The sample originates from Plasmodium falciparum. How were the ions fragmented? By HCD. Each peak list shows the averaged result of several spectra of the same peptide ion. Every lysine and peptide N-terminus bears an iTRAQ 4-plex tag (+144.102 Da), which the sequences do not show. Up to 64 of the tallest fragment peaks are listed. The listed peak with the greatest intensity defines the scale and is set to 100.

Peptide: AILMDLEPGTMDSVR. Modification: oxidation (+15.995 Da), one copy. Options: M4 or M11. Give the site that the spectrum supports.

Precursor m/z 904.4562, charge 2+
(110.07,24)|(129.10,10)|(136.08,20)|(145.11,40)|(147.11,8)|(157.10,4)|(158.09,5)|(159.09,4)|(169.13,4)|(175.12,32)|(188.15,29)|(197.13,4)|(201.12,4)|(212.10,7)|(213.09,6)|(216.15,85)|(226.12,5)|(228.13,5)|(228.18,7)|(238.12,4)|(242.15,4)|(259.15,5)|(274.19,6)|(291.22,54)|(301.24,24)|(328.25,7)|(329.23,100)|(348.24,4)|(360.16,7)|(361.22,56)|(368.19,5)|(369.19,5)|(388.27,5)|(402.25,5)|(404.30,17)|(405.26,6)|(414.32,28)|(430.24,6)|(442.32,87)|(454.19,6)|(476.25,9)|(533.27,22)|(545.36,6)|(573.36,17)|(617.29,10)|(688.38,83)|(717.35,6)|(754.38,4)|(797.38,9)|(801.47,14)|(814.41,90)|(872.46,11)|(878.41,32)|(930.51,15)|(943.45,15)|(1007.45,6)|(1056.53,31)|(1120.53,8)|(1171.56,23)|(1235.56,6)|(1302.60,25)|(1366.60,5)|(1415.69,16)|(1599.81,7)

The fragment evidence, b4 at 573.36, b5 at 688.38 and y8 at 878.41, agrees with M11 but not with M4. The modification sits at M11, so the peptide is AILMDLEPGTM[Oxidation]DSVR.

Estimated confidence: very high
Labelled peaks: [(145.11, "tag ion"), (158.09, "y1-NH3"), (175.12, "y1"), (188.15, "a1"), (216.15, "b1"), (274.19, "y2"), (301.24, "a2"), (329.23, "b2"), (360.16, "internal-LMD"), (361.22, "y3"), (414.32, "a3"), (442.32, "b3"), (476.25, "y4"), (545.36, "a4"), (573.36, "b4"), (688.38, "b5"), (717.35, "y7-CH4SO"), (801.47, "b6"), (814.41, "y8-CH4SO"), (872.46, "prec-CH4SO^2+"), (878.41, "y8"), (930.51, "b7"), (943.45, "y9-CH4SO"), (1007.45, "y9"), (1056.53, "y10-CH4SO"), (1120.53, "y10"), (1171.56, "y11-CH4SO"), (1235.56, "y11"), (1302.60, "y12-CH4SO"), (1366.60, "y12"), (1415.69, "y13-CH4SO")]